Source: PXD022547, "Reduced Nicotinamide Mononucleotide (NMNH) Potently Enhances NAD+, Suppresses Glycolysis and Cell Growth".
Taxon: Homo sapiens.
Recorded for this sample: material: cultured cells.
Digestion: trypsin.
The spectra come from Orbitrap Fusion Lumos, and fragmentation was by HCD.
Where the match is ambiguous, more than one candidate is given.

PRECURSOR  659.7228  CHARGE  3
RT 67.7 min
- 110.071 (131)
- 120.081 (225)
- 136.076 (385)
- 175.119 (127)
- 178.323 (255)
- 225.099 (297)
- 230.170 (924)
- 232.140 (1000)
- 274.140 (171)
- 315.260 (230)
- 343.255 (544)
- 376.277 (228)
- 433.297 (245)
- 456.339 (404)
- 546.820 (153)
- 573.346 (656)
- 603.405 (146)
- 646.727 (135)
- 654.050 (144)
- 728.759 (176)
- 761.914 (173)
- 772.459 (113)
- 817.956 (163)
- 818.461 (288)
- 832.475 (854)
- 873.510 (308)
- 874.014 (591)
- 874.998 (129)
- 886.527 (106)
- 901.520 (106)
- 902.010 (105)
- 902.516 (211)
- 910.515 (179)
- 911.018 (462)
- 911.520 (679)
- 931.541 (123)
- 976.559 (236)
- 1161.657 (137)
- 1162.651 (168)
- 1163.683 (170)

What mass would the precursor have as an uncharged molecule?
The value is 1976.147 Da, the product of (m/z − 1.00728) and 3.

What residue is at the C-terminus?
Arginine (R)

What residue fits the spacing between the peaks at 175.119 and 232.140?
The spacing comes out at 57.021. That corresponds to glycine (G), residue mass 57.021.

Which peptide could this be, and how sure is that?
{"(+229.16)-LLFNDVQTLK(+229.16)DGR": "99%"}

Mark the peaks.
120.081 is imm. F; 175.119 is y1; 230.170 is tag ion; 232.140 is y2; 315.260 is a1; 343.255 is b1; 456.339 is b2; 573.346 is y8²⁺; 603.405 is b3; 654.050 is precursor-NH3³⁺; 817.956 is y12²⁺; 818.461 is y12²⁺ iso1; 832.475 is b5; 873.510 is b11²⁺; 874.014 is b11²⁺ iso1; 901.520 is y6-NH3; 931.541 is b6

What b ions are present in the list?
b1, b2, b3, b5, b6 and b11.

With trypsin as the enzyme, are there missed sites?
Missed cleavage count: 1; located after K10.

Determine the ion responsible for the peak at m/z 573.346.
The peak at m/z 573.346 comes from y8²⁺, that is, the last 8 residues (VQTLKDGR), charge 2+.